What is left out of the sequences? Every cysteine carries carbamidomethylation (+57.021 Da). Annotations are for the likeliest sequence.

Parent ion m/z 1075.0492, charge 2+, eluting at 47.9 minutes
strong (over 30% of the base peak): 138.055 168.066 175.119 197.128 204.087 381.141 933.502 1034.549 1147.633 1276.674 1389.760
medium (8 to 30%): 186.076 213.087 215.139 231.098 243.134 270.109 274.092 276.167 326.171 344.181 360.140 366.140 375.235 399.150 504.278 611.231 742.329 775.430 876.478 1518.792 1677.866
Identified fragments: y1 = 175.119, y2 = 276.167, y3 = 375.235, y4 = 504.278, y7 = 775.430, y8 = 876.478, y9 = 933.502, y10 = 1034.549, y11 = 1147.633, y12 = 1276.674, y13 = 1389.760, y14 = 1518.792, b2 = 215.139, b3 = 344.181, b2-H2O = 197.128, b3-H2O = 326.171, b7-H2O = 742.329, internal TE-H2O = 213.087, internal TE = 231.098, internal EL = 243.134, internal TEE = 360.140
Peptide matches:
1. ITEEGTELELTGTGTIEVTR	99%
Elemental formula: C90H153N23O37
Monoisotopic mass: 2148.0798 Da
From protein: Alpha-2-macroglobulin (A2M, F6QAD8)
Organism: Equus caballus
Neutral mass: 2148.084 Da

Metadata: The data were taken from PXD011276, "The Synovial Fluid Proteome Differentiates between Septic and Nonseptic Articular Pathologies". Biological source: Equus caballus. Sample details: material: synovial fluid; health: healthy; collection: post mortem, abattoir; extract: ProteoMiner low-abundance protein enrichment, on-bead tryptic digest. Enzyme used for proteolysis: trypsin. The mass spectrometer used for acquisition was Q Exactive.